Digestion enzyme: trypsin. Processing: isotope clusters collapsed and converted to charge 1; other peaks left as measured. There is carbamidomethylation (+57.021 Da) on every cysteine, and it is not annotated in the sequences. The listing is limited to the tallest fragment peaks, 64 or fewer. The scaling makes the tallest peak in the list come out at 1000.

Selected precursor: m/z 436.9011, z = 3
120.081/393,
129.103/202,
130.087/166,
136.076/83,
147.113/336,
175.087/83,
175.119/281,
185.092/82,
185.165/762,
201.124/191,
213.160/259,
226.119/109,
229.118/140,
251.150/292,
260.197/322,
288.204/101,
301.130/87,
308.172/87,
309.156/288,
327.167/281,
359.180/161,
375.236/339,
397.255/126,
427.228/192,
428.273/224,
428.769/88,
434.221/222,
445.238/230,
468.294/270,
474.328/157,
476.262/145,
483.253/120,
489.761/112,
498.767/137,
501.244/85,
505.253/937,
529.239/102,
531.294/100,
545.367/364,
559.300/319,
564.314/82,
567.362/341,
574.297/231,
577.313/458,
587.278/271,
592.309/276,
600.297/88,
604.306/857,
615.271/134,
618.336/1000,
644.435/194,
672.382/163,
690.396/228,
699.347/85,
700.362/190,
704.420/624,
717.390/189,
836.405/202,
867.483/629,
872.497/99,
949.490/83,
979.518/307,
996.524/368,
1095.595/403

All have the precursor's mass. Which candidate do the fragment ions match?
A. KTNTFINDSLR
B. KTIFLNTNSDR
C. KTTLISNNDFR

KTNTFINDSLR, listed as A.

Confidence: 0.99
Assigned peaks:
y1: 175.119
y2: 288.204
y3: 375.236
y5: 604.306
y6: 717.390
y8^2: 483.253
b4: 445.238
b5: 592.309
y5-17: 587.278
y6-17: 700.362
b3-17: 327.167
b4-18: 427.228
b5-18: 574.297
a5: 564.314
imm. F: 120.081